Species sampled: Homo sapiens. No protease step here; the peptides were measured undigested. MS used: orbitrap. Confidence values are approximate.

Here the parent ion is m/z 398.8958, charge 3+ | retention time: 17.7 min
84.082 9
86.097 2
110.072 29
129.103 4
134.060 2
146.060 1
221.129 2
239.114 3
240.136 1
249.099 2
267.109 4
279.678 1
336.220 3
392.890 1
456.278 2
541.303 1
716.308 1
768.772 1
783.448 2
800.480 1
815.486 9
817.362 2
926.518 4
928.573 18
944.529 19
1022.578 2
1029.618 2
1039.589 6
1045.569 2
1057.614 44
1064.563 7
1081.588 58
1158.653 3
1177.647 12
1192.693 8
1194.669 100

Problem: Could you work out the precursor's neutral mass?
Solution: 1193.666 Da, the result of (m/z minus 1.00728) times 3.

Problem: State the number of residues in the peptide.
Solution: Number of residues: 9.

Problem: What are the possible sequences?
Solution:
1) HEKENLRRI 99%

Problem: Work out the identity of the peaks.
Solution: 336.220 -> y5(2+) | 800.480 -> y6 | 928.573 -> y7 | 1057.614 -> y8 | 267.109 -> b2 | 134.060 -> b2(2+) | 783.448 -> y6-17 | 456.278 -> y7-17(2+) | 249.099 -> b2-18 | 1045.569 -> b8-18 | 239.114 -> a2 | 392.890 -> p-18(3+) | 1194.669 -> p | 84.082 -> imm K-17 | 86.097 -> imm L/I | 110.072 -> imm H

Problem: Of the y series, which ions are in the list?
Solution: y5, y6, y7 and y8.